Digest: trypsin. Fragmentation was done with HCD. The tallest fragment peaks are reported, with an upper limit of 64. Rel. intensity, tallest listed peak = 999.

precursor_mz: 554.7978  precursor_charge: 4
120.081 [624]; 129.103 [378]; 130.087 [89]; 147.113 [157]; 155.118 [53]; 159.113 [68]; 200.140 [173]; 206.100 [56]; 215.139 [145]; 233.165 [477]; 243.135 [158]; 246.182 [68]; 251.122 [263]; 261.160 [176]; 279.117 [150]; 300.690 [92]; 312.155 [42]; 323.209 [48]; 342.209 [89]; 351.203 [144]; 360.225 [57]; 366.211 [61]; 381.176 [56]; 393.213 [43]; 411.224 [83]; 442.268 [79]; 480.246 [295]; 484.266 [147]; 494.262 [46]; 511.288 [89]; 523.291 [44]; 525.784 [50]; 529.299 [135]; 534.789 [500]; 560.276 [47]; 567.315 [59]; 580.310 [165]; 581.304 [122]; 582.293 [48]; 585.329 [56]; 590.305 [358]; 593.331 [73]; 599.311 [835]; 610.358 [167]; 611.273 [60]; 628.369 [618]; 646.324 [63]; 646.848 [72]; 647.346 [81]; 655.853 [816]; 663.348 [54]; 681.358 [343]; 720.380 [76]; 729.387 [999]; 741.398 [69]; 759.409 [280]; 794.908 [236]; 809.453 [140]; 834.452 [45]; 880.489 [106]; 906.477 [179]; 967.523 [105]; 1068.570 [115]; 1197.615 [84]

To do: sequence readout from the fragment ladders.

At charge 4+, a precursor m/z of 554.7978 gives a neutral mass of 2215.162 Da.

Beginning at water plus a proton (19.018), read the y ions from the C-terminus:
y1 147.113: +128.095 = K
y2 246.182: +99.069 = V
y3 360.225: +114.043 = N
y4 523.291: +163.066 = Y
y5 580.310: +57.019 = G
y6 681.358: +101.048 = T
y7 809.453: +128.095 = K
y8 880.489: +71.036 = A
y9 967.523: +87.034 = S
y10 1068.570: +101.047 = T
y11 1197.615: +129.045 = E
MH+ - last y ion: 1018.55 = an unassigned stretch

b series, N-terminal residue first, counted from a proton (1.007):
b2 200.140: +199.133 = possibly A + K (order not shown)
b4 442.268: +242.128 = possibly E + L/I, or K + N (order not shown)
b5 529.299: +87.031 = S
b6 628.369: +99.070 = V
b7 759.409: +131.040 = M
b8 906.477: +147.068 = F

b 906.477 plus y 1197.615 differs from the neutral mass plus two protons by 113.08 = L/I

So far the sequence reads <199.133><242.128>SVMFLETSAKTGYNVK, with masses in place of the unread parts. L = Leu or Ile.

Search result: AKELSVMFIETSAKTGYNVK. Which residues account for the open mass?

199.133: AK, 199.132 by calculation
242.128: EL, 242.127 by calculation
Calculated mass 2215.156 Da; observed 2215.162 Da.

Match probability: 99%
Ions assigned: 120.081 Imm-F, 129.103 y1-H2O, 130.087 y1-NH3, 147.113 y1, 200.140 b2, 215.139 internal EL-CO, 233.165 internal FI-CO, 243.135 internal EL, 246.182 y2, 251.122 internal MF-CO, 261.160 internal FI, 279.117 internal MF, 312.155 b3-NH3, 360.225 y3, 442.268 b4, 484.266 y9++, 511.288 b5-H2O, 523.291 y4, 525.784 y10-H2O++, 529.299 b5, 534.789 y10++, 580.310 y5, 590.305 y11-H2O++, 599.311 y11++, 610.358 b6-H2O, 628.369 b6, 646.848 y12-H2O++, 647.346 y12-NH3++, 655.853 y12++, 663.348 y6-H2O, 681.358 y6, 720.380 y13-H2O++, 729.387 y13++, 741.398 b7-H2O, 759.409 b7, 794.908 y14++, 809.453 y7, 880.489 y8, 906.477 b8, 967.523 y9, 1068.570 y10, 1197.615 y11